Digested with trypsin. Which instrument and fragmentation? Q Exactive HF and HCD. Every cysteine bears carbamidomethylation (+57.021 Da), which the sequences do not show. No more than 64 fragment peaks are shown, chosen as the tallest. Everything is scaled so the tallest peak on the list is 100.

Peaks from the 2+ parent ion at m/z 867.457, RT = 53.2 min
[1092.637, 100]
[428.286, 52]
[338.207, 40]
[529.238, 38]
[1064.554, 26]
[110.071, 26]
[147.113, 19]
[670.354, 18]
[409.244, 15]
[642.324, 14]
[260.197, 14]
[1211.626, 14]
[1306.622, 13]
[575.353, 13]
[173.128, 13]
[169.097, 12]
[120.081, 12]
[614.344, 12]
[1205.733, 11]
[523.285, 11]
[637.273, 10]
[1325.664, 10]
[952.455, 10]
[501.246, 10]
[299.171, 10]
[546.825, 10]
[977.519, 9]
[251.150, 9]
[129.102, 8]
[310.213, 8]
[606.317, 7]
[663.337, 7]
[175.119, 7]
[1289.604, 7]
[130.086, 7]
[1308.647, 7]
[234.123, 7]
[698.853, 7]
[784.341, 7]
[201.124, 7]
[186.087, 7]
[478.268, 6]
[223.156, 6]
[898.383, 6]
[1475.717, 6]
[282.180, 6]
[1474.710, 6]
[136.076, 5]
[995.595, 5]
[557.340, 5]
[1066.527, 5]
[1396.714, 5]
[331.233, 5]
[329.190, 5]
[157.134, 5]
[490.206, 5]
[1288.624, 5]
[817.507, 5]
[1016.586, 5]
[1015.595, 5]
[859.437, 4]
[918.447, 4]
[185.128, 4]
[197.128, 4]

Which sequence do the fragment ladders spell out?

Taking the precursor at m/z 867.457 with its charge of 2+, we get a neutral mass of 1732.899 Da.

Starting from water plus a proton (19.018), the y series reads from the C-terminus:
y1 147.113: +128.095 = K
y2 260.197: +113.084 = L/I
y3 331.233: +71.036 = A
y4 428.286: +97.053 = P
y5 575.353: +147.067 = F
y? 977.519: +402.166 = an unread stretch
y? 1064.554: +87.035 = S
y? 1211.626: +147.072 = F
y? 1325.664: +114.038 = N
y? 1396.714: +71.050 = A
From the final y ion to the full peptide (MH+): 337.19 = an unread stretch

b series, read from the N-terminus, beginning at a proton (1.007):
b? 338.207: +337.200 = an unread stretch
b? 409.244: +71.037 = A
b? 523.285: +114.041 = N
b? 670.354: +147.069 = F
b? 1306.622: +636.268 = an unread stretch
b? 1474.710: +168.088 = a mass that would fit A + P
Delta (MH+ - H2O - last b): 241.19 = a mass that would fit K + L/I

Reading, N- to C-terminus: {337.200}ANFS{402.166}FPALK (unresolved stretches are given as masses). L is written for L/I.

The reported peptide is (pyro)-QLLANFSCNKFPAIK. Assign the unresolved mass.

The gap of 337.200 is (pyro)-QLL, calculated 337.200.
The gap of 402.166 is C(cam)NK, calculated 402.169.
Total: 1732.897 Da calculated, 1732.899 Da from the precursor.

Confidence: confident, 99%
Matched peaks:
428.286	y4+
338.207	b3+
1064.554	y9+
147.113	y1+
670.354	b6+
409.244	b4+
260.197	y2+
1211.626	y10+
1306.622	b11+
575.353	y5+
169.097	internal PA
120.081	immonium F
523.285	b5+
1325.664	y11+
299.171	internal LAN
977.519	y8+
129.102	y1-H2O+
310.213	a3+
606.317	y10++
663.337	y11++
1289.604	b11-NH3+
130.086	y1-NH3+
1308.647	y11-NH3+
698.853	y12++
186.087	internal AN
1475.717	b13+ 13C
282.180	internal PAI
1474.710	b13+
1396.714	y12+
331.233	y3+
157.134	internal LA-CO
490.206	internal SCNK
1288.624	b11-H2O+
185.128	internal LA
197.128	a2+
Looks chimeric with: DYLHLPPEIVPATLR [z=2] - y1+ 175.119, b4+ 529.238, y5+ 557.340, b5+ 642.324, y10+ 1092.637